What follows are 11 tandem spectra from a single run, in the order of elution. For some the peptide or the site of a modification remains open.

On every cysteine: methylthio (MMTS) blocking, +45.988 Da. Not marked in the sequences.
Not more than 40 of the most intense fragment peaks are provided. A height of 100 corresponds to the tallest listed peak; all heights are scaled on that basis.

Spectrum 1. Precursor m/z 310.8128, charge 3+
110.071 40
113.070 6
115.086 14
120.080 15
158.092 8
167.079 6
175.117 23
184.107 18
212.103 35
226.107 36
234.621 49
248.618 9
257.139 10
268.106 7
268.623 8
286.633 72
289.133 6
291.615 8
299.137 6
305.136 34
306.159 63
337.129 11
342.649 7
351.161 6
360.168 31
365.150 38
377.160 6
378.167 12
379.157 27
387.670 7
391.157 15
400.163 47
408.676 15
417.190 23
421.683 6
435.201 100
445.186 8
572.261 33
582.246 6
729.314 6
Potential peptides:
* (+26)-ANFHEMR: 85%
Bonds covered: 6 of 6
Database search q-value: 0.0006
Ions assigned:
y1+ +R	175.117
y2+ +M	306.159
y3+ +E	435.201
y4+ +H	572.261
y4++	286.633
y5++ +F	360.168
y6++ +N	417.190
b2+ +(+26)-AN	212.103
b4++ +FH	248.618
y1-NH3+	158.092
y2-NH3+	289.133
y5-H2O++	351.161
y6-NH3++	408.676
a2+	184.107
parent-NH3+++	305.136
H immonium	110.071
F immonium	120.080

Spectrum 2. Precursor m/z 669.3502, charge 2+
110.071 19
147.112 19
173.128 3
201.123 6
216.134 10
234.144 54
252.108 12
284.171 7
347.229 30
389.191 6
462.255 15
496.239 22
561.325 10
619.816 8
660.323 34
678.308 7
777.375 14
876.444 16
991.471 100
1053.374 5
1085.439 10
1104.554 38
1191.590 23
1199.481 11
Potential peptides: no peptide assigned

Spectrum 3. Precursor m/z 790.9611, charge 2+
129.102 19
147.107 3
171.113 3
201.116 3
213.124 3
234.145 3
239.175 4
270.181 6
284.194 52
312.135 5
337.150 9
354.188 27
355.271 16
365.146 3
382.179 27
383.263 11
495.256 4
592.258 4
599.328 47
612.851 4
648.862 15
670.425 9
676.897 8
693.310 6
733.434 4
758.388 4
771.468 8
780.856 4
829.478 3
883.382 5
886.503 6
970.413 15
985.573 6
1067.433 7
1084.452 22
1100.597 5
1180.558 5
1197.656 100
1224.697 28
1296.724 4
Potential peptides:
* LGIVPEVDTPAVNKK as its M+1 isotope: 65%
Ions assigned:
y10+	1100.597
y11+ +P	1197.656
y11++	599.328
y12+ +V	1296.724
y12++	648.862
b2+ +LG	171.113
b3+ +I	284.194
b4+ +V	383.263
y1-H2O+	129.102
a4+	355.271
GIV internal	270.181

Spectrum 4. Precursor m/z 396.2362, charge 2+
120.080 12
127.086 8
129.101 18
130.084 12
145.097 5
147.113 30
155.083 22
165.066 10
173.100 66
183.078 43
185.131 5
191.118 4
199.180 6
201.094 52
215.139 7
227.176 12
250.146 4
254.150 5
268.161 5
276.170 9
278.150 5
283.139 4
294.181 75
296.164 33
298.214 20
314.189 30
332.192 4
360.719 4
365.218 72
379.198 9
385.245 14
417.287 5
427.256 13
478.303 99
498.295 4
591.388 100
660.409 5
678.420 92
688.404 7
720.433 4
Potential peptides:
* (ac)-ASLLAFK: 90%
Bonds covered: 6 of 6
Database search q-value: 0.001
Ions assigned:
y1+ +K	147.113
y2+ +F	294.181
y3+ +A	365.218
y4+ +L	478.303
y5+ +L	591.388
y6+ +S	678.420
b4+	427.256
b5+ +A	498.295
y1-H2O+	129.101
y1-NH3+	130.084
y2-H2O+	276.170
y6-H2O+	660.409
b2-H2O+	183.078
b3-H2O+	296.164
LA internal	185.131
LL-CO internal	199.180
LL internal	227.176
LLA internal	298.214
SLLA internal	385.245
F immonium	120.080

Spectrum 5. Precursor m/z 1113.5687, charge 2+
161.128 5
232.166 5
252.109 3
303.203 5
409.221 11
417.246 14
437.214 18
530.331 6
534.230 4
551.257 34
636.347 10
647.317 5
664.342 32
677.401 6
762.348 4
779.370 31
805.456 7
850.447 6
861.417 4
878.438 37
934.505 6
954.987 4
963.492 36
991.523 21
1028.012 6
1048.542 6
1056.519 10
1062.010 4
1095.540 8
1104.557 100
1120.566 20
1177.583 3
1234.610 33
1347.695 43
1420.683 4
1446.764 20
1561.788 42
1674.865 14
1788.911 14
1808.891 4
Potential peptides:
* IISGTFANGKMNGEM(ox)EVLIGK as its M+1 isotope: 55%
Ions assigned:
y7+	805.456
y8+ +E	934.505
y9+ +G	991.523
y20++	1056.519
b11+	1120.566
b12+ +N	1234.610
b14+ +GE	1420.683
parent-NH3++	1104.557

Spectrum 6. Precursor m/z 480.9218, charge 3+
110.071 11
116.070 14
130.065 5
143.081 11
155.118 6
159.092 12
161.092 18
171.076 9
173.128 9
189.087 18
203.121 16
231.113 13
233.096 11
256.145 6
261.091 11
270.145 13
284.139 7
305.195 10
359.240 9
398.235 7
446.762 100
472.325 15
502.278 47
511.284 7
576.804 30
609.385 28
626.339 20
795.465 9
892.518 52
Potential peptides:
* STVMEPWHLAIR as its M+1 isotope: 99%
Bonds covered: 8 of 11
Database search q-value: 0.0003
Ions assigned:
y3+ +AIR	359.240
y4+ +L	472.325
y5+ +H	609.385
y5++	305.195
y6+ +W	795.465
y6++	398.235
y7+ +P	892.518
y7++	446.762
y8++ +E	511.284
y9++ +M	576.804
y10++ +V	626.339
b2+ +ST	189.087
y8-H2O++	502.278
b2-H2O+	171.076
b3-H2O+	270.145
a2+	161.092
ME-CO internal	233.096
PW-CO internal	256.145
ME internal	261.091
PW internal	284.139
H immonium	110.071
W immonium	159.092

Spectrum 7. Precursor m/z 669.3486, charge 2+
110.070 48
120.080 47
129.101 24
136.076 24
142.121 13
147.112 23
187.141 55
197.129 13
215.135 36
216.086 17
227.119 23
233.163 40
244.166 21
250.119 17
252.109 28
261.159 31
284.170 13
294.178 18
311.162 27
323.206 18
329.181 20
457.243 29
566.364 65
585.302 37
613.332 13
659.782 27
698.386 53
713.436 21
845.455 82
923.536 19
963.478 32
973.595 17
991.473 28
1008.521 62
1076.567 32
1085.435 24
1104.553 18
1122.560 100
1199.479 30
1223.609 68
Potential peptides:
* ITNYFIQYFK as its M+1 isotope: 90%
Bonds covered: 9 of 9
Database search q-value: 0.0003
Ions assigned:
y1+ +K	147.112
y2+ +F	294.178
y3+ +Y	457.243
y4+ +Q	585.302
y5+ +I	698.386
y6+ +F	845.455
y7+ +Y	1008.521
y8+ +N	1122.560
y9+ +T	1223.609
b3+ +ITN	329.181
y1-H2O+	129.101
b2-H2O+	197.129
a2+	187.141
FI-CO internal	233.163
FI internal	261.159
F immonium	120.080
Y immonium	136.076

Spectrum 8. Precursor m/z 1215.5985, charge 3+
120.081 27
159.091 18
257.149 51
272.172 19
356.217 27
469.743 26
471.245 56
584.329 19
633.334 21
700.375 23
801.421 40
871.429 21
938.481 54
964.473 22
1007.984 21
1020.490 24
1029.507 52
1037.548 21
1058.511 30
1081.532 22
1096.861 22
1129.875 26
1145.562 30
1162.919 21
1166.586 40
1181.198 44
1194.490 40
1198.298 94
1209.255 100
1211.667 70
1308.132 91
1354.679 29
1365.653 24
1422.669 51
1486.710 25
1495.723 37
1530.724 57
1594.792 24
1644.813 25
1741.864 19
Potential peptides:
* EALQNDLNKLSQEYQEEEKLNDLYFDEIGR as its M+1 isotope: 25%
Ions assigned:
b12+	1354.679
b19++	1145.562
y13-NH3+	1594.792
b17-H2O++	1007.984
b22-NH3++	1308.132
parent-H2O+++	1209.255
F immonium	120.081

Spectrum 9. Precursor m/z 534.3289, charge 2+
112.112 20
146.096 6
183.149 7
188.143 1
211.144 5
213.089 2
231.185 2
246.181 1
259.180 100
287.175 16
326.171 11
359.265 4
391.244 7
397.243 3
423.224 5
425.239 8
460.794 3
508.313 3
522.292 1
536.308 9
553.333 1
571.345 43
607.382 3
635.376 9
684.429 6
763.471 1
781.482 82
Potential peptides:
* (+26)-FLPLPDLVK: 55%
Ions assigned:
y2+ +VK	246.181
y3+ +L	359.265
y5+ +PD	571.345
y6+ +L	684.429
y7+ +P	781.482
y7++	391.244
b2+ +(+26)-FL	287.175
y5-H2O+	553.333
y7-H2O+	763.471
a1+	146.096
a2+	259.180
LP-CO internal	183.149
LP internal	211.144
PD internal	213.089
LPD internal	326.171
PLPD internal	423.224
PDLV internal	425.239
PLPDL internal	536.308
PLPDLV internal	635.376

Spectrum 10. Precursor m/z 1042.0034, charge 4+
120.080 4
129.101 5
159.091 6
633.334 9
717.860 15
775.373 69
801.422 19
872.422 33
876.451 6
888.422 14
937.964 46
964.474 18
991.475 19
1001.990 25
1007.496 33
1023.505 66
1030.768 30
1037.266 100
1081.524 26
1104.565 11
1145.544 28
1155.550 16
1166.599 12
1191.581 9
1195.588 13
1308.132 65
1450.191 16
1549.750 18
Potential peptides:
* NLVGETNEETSMRNPDRPTHLSLVSAPEVEDDSLERK: 15%
* NKISDSLGYLFM(ox)YENQKNQEQFMLQVENLSFFDK as its M+1 isotope: 15%
Ions assigned (top candidate):
y8+	991.475
y1-H2O+	129.101

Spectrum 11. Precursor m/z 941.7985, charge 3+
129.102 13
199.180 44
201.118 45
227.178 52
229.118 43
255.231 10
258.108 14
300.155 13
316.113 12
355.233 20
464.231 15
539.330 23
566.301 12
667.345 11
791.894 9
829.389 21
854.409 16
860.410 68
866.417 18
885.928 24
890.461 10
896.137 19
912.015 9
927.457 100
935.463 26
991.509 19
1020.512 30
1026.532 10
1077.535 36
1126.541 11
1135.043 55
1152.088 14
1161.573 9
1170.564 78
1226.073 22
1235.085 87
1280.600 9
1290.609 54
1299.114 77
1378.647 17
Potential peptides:
* LIQEADNGLVLGSLSGNETNQDTATLK, carrying a sodium ion in place of a proton (+21.982 Da) at an undetermined site: 40%
Ions assigned:
y8+	890.461
y9+ +T	991.509
y16++	829.389
y17++ +L	885.928
y18++ +V	935.463
y20++ +GL	1020.512
y21++ +N	1077.535
y22++ +D	1135.043
y23++ +A	1170.564
y24++ +E	1235.085
y25++ +Q	1299.114
y25+++	866.417
b2+ +LI	227.178
b3+ +Q	355.233
y1-H2O+	129.102
y22-NH3++	1126.541
y23-H2O++	1161.573
y24-H2O++	1226.073
y25-NH3++	1290.609
a2+	199.180
QE internal	258.108
EAD internal	316.113

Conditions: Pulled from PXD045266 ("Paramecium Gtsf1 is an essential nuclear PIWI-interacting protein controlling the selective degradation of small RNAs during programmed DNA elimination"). Biological source: Paramecium triaurelia. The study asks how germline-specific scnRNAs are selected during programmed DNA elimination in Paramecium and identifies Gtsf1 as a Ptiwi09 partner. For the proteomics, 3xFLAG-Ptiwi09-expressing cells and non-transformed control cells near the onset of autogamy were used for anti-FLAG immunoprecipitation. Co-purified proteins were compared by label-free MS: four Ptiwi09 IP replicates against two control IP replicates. Protein cleavage by trypsin. The data come from LTQ Orbitrap Elite.